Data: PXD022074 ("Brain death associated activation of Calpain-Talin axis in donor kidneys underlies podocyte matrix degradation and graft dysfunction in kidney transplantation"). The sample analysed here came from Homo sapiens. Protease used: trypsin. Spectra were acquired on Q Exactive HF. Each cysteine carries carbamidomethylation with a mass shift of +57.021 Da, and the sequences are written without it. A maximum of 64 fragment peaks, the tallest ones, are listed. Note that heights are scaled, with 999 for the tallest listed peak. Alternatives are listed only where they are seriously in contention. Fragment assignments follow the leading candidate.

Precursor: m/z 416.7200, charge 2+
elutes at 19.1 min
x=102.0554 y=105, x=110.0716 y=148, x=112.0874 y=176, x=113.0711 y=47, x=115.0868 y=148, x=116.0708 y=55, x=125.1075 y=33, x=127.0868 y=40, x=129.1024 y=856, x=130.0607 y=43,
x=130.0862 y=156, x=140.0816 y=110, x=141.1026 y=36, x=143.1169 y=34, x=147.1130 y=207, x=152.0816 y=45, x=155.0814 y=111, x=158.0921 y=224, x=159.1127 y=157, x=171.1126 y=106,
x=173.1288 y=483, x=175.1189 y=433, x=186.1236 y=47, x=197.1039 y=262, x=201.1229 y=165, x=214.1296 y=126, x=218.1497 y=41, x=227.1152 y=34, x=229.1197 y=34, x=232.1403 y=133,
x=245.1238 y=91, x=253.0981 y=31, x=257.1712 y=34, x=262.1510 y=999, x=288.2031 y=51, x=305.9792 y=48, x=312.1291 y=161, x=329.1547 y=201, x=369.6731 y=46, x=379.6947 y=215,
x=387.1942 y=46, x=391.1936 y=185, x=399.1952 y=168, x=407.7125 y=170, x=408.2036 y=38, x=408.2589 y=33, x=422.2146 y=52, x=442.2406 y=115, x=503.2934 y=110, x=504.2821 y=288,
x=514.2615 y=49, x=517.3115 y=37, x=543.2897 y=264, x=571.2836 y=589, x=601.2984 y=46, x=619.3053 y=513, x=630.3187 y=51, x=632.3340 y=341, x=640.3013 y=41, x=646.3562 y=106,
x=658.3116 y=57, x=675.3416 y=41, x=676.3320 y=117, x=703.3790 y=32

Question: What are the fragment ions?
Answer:
m/z 262.1510: y2+
m/z 571.2836: b5+
m/z 619.3053: y5+
m/z 175.1189: y1+
m/z 504.2821: y4+
m/z 543.2897: a5+
m/z 197.1039: b2-NH3+
m/z 158.0921: y1-NH3+
m/z 379.6947: y6-NH3++
m/z 329.1547: b3+
m/z 391.1936: y3+
m/z 112.0874: immonium R-NH3
m/z 407.7125: parent-H2O++
m/z 201.1229: int(DL-CO)
m/z 312.1291: b3-NH3+
m/z 214.1296: b2+
m/z 442.2406: b4+
m/z 102.0554: immonium E
m/z 245.1238: y2-NH3+
m/z 658.3116: b6+
m/z 630.3187: a6+
m/z 514.2615: int(RDLE)
m/z 601.2984: y5-H2O+
m/z 640.3013: b6-H2O+
m/z 408.2036: parent-NH3++
m/z 229.1197: int(DL)

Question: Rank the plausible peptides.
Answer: GRDLESR, 90%

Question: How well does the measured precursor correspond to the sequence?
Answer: The deviation from the calculated m/z of 416.7172 is +6.7 ppm.

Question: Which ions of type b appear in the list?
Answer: b2, b3, b4, b5 and b6.